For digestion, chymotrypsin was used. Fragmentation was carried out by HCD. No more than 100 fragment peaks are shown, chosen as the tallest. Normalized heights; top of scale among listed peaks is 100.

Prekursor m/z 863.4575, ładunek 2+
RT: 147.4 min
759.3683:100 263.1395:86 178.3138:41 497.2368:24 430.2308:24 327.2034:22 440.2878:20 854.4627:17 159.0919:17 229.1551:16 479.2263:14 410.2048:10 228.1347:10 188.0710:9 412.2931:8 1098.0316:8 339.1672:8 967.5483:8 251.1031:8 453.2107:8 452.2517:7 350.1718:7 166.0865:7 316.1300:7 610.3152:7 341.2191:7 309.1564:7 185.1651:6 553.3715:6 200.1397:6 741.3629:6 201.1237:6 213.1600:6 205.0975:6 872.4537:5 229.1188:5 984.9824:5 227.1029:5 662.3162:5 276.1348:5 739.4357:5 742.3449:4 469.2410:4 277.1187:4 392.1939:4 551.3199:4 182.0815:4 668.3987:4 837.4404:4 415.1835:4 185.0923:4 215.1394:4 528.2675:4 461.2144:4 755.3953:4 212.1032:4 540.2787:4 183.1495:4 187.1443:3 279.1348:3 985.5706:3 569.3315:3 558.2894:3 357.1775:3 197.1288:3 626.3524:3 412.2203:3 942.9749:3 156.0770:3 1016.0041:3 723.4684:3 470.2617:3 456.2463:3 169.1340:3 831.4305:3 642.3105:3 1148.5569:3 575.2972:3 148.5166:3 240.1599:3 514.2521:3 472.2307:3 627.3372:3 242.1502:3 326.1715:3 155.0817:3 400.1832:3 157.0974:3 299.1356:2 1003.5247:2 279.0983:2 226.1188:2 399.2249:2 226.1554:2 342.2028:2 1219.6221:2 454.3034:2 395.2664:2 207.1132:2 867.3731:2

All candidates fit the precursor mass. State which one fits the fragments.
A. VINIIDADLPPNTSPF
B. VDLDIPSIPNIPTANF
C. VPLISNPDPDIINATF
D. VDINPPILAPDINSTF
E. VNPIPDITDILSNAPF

Answer: A

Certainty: 99%
Explained peaks: y(1) at 166.0865, y(2) at 263.1395, y(3) at 350.1718, y(6) at 662.3162, y(7) at 759.3683, y(8) at 872.4537, b(2) at 213.1600, b(3) at 327.2034, b(4) at 440.2878, b(5) at 553.3715, b(6) at 668.3987, b(7) at 739.4357, b(8) at 854.4627, b(9) at 967.5483, y(7)-H2O at 741.3629, y(7)-NH3 at 742.3449, b(8)-NH3 at 837.4404, a(2) at 185.1651, a(4) at 412.2931, int(SP-CO) at 157.0974, int(SP) at 185.0923, int(IN-CO) at 200.1397, int(ID-CO) at 201.1237, int(PN) at 212.1032, int(IN) at 228.1347, int(ID) at 229.1188, int(PPN) at 309.1564, int(DLP) at 326.1715, int(INI) at 341.2191, int(IID) at 342.2028, int(PNTS) at 400.1832, int(PPNT) at 410.2048, int(IDAD) at 415.1835, int(INII) at 454.3034, int(NIID) at 456.2463, int(PPNTS) at 497.2368